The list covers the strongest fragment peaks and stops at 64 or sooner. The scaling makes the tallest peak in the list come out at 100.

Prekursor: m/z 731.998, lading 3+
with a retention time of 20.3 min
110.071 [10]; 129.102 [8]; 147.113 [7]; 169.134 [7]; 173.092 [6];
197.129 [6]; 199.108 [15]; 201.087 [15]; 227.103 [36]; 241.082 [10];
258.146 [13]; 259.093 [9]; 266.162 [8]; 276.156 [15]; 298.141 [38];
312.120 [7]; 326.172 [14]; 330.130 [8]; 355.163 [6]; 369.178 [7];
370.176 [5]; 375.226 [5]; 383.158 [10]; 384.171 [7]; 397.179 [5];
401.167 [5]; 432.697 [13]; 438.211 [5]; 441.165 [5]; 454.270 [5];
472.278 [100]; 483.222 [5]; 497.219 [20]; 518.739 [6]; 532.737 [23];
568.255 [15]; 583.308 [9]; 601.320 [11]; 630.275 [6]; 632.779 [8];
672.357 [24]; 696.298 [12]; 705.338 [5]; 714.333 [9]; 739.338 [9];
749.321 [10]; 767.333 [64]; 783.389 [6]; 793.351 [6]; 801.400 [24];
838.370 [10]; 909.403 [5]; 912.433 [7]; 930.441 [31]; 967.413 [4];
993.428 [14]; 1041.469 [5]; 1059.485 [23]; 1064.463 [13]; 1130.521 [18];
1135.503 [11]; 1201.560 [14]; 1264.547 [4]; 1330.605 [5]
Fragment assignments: 147.113 y(1) +K; 276.156 y(2) +E; 375.226 y(3) +V; 472.278 y(4) +P; 601.320 y(5) +E; 672.357 y(6) +A; 801.400 y(7) +E; 930.441 y(8) +E; 1059.485 y(9) +E; 1130.521 y(10) +A; 1201.560 y(11) +A; 1330.605 y(12) +E; 714.333 y(13)++ +P; 266.162 b(2) +HK; 438.211 b(4) +GD; 696.298 b(6) +EE; 767.333 b(7) +A; 384.171 b(7)++; 432.697 b(8)++ +P; 993.428 b(9) +E; 497.219 b(9)++; 1064.463 b(10) +A; 532.737 b(10)++; 1135.503 b(11) +A; 568.255 b(11)++; 1264.547 b(12) +E; 632.779 b(12)++; 129.102 y(1)-H2O; 258.146 y(2)-H2O; 454.270 y(4)-H2O; 583.308 y(5)-H2O; 783.389 y(7)-H2O; 912.433 y(8)-H2O; 1041.469 y(9)-H2O; 749.321 b(7)-H2O; 739.338 a(7); 169.134 PV-CO internal; 173.092 EA-CO internal; 197.129 PV internal; 199.108 PE-CO internal; 201.087 EA internal; 227.103 PE internal; 241.082 EE-H2O internal; 259.093 EE internal; 298.141 EAP internal; 312.120 EEA-H2O internal; 326.172 EPV internal; 330.130 EEA internal; 369.178 APEA internal; 401.167 EAAE internal; 110.071 Imm-H
ID: HKGDEEAPEAAEEEAEPVEK
Certainty: 99%
Modified residues: none; Share of listed intensity explained: 91%; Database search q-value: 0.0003; Neutral mass: 2192.972 Da; Residues the ladder does not order: H1-K2, G3-D4

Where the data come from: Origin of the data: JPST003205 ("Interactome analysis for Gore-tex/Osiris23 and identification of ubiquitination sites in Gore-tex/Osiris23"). The specimen is from Drosophila melanogaster. Conditions of this sample: strain: Schneider 2 (S2) cells; material: cultured cells; medium: Sf-900II serum-free medium. The digest was prepared with trypsin.